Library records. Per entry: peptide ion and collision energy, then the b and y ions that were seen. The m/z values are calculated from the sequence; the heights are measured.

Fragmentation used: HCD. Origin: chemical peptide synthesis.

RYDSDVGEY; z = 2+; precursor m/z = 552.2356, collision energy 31
m_z 182.081 | y 100 | ion y1
m_z 311.124 | y 2 | ion y2
m_z 319.132 | y 1 | ion b5^2
m_z 320.172 | y 1 | ion b2
m_z 368.145 | y 3 | ion y3
m_z 368.667 | y 1 | ion b6^2
m_z 397.177 | y 1 | ion b7^2
m_z 435.199 | y 8 | ion b3
m_z 522.231 | y 2 | ion b4
m_z 637.258 | y 73 | ion b5
m_z 736.326 | y 32 | ion b6
m_z 793.348 | y 50 | ion b7
m_z 922.390 | y 66 | ion b8

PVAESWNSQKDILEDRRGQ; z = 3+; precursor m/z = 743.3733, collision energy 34
m_z 147.076 | y 21 | ion y1
m_z 197.128 | y 45 | ion b2
m_z 258.654 | y 10 | ion y4^2
m_z 268.166 | y 22 | ion b3
m_z 316.167 | y 4 | ion y5^2
m_z 360.199 | y 10 | ion y3
m_z 397.208 | y 6 | ion b4
m_z 493.773 | y 15 | ion y8^2
m_z 516.300 | y 33 | ion y4
m_z 615.333 | y 4 | ion y10^2
m_z 631.327 | y 5 | ion y5
m_z 678.333 | y 5 | ion b12^2
m_z 679.363 | y 5 | ion y11^2
m_z 722.879 | y 12 | ion y12^2
m_z 779.900 | y 24 | ion y13^2
m_z 872.940 | y 21 | ion y14^2
m_z 873.454 | y 11 | ion y7
m_z 916.456 | y 40 | ion y15^2
m_z 980.977 | y 25 | ion y16^2
m_z 986.538 | y 12 | ion y8
m_z 1016.496 | y 100 | ion y17^2
m_z 1066.030 | y 24 | ion y18^2
m_z 1101.565 | y 3 | ion y9

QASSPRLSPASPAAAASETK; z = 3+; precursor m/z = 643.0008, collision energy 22
m_z 200.103 | y 14 | ion b2
m_z 423.222 | y 100 | ion y9^2
m_z 466.738 | y 24 | ion y10^2
m_z 535.272 | y 10 | ion y5
m_z 541.783 | y 14 | ion b11^2
m_z 550.783 | y 14 | ion y12^2
m_z 606.309 | y 14 | ion y6
m_z 677.346 | y 19 | ion y7
m_z 748.384 | y 10 | ion y8
m_z 777.418 | y 10 | ion y16^2
m_z 820.934 | y 5 | ion y17^2
m_z 845.436 | y 43 | ion y9
m_z 864.450 | y 38 | ion y18^2
m_z 932.468 | y 10 | ion y10
m_z 1082.559 | y 14 | ion b11

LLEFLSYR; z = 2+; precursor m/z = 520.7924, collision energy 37
m_z 175.119 | y 19 | ion y1
m_z 227.175 | y 27 | ion b2
m_z 338.182 | y 6 | ion y2
m_z 356.218 | y 3 | ion b3
m_z 425.214 | y 24 | ion y3
m_z 538.298 | y 23 | ion y4
m_z 685.367 | y 52 | ion y5
m_z 814.409 | y 100 | ion y6
m_z 927.493 | y 21 | ion y7

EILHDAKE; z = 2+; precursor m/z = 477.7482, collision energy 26
m_z 148.060 | y 67 | ion y1
m_z 243.134 | y 71 | ion b2
m_z 276.155 | y 17 | ion y2
m_z 300.143 | y 35 | ion y5^2
m_z 347.193 | y 64 | ion y3
m_z 356.218 | y 7 | ion b3
m_z 356.685 | y 85 | ion y6^2
m_z 404.222 | y 31 | ion b7^2
m_z 413.227 | y 35 | ion y7^2
m_z 462.219 | y 45 | ion y4
m_z 493.277 | y 11 | ion b4
m_z 599.278 | y 90 | ion y5
m_z 608.304 | y 43 | ion b5
m_z 679.341 | y 32 | ion b6
m_z 712.362 | y 100 | ion y6
m_z 807.436 | y 26 | ion b7

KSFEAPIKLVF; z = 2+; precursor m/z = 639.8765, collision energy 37
m_z 166.086 | y 55 | ion y1
m_z 216.134 | y 12 | ion b2
m_z 265.155 | y 30 | ion y2
m_z 282.145 | y 3 | ion b5^2
m_z 363.203 | y 6 | ion b3
m_z 492.245 | y 12 | ion b4
m_z 506.334 | y 24 | ion y4
m_z 507.803 | y 21 | ion b9^2
m_z 557.337 | y 6 | ion b10^2
m_z 563.282 | y 70 | ion b5
m_z 660.335 | y 18 | ion b6
m_z 716.471 | y 12 | ion y6
m_z 773.419 | y 100 | ion b7
m_z 787.508 | y 9 | ion y7
m_z 901.514 | y 36 | ion b8
m_z 1014.598 | y 12 | ion b9
m_z 1150.651 | y 9 | ion y10

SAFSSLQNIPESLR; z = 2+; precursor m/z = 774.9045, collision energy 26
m_z 159.076 | y 3 | ion b2
m_z 175.119 | y 3 | ion y1
m_z 288.203 | y 2 | ion y2
m_z 306.145 | y 9 | ion b3
m_z 375.235 | y 4 | ion y3
m_z 393.177 | y 4 | ion b4
m_z 480.209 | y 2 | ion b5
m_z 504.278 | y 2 | ion y4
m_z 593.293 | y 4 | ion b6
m_z 601.330 | y 100 | ion y5
m_z 622.336 | y 2 | ion y11^2
m_z 695.870 | y 5 | ion y12^2
m_z 714.414 | y 13 | ion y6
m_z 721.352 | y 3 | ion b7
m_z 828.457 | y 27 | ion y7
m_z 835.394 | y 6 | ion b8
m_z 948.479 | y 18 | ion b9
m_z 956.516 | y 34 | ion y8
m_z 1069.600 | y 13 | ion y9
m_z 1156.632 | y 13 | ion y10
m_z 1243.664 | y 15 | ion y11
m_z 1390.733 | y 2 | ion y12

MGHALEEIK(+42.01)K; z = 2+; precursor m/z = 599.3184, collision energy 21
m_z 147.113 | y 10 | ion y1
m_z 317.218 | y 10 | ion y2
m_z 326.128 | y 22 | ion b3
m_z 397.165 | y 17 | ion b4
m_z 430.302 | y 5 | ion y3
m_z 505.287 | y 100 | ion y8^2
m_z 510.249 | y 13 | ion b5
m_z 526.266 | y 4 | ion b9^2
m_z 533.798 | y 15 | ion y9^2
m_z 559.345 | y 8 | ion y4
m_z 639.292 | y 6 | ion b6
m_z 688.388 | y 15 | ion y5
m_z 768.334 | y 5 | ion b7
m_z 801.472 | y 22 | ion y6
m_z 872.509 | y 26 | ion y7
m_z 881.419 | y 7 | ion b8
m_z 1051.524 | y 12 | ion b9
m_z 1066.589 | y 2 | ion y9

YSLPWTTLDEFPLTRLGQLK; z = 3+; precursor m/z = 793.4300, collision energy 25
m_z 251.103 | y 10 | ion b2
m_z 364.187 | y 2 | ion b3
m_z 461.239 | y 1 | ion b4
m_z 513.327 | y 2 | ion y9^2
m_z 586.861 | y 2 | ion y10^2
m_z 708.896 | y 3 | ion y12^2
m_z 765.438 | y 4 | ion y13^2
m_z 815.962 | y 8 | ion y14^2
m_z 866.486 | y 14 | ion y15^2
m_z 959.525 | y 10 | ion y16^2
m_z 1008.052 | y 100 | ion y17^2
m_z 1025.647 | y 2 | ion y9
m_z 1064.594 | y 8 | ion y18^2
m_z 1108.110 | y 6 | ion y19^2

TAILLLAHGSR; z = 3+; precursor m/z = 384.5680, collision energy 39
m_z 173.092 | y 42 | ion b2
m_z 175.119 | y 29 | ion y1
m_z 228.619 | y 62 | ion y4^2
m_z 262.151 | y 6 | ion y2
m_z 264.138 | y 22 | ion y5^2
m_z 286.176 | y 5 | ion b3
m_z 319.172 | y 53 | ion y3
m_z 320.680 | y 15 | ion y6^2
m_z 377.222 | y 9 | ion y7^2
m_z 456.231 | y 61 | ion y4
m_z 527.268 | y 100 | ion y5
m_z 640.353 | y 91 | ion y6
m_z 753.437 | y 52 | ion y7
m_z 866.521 | y 14 | ion y8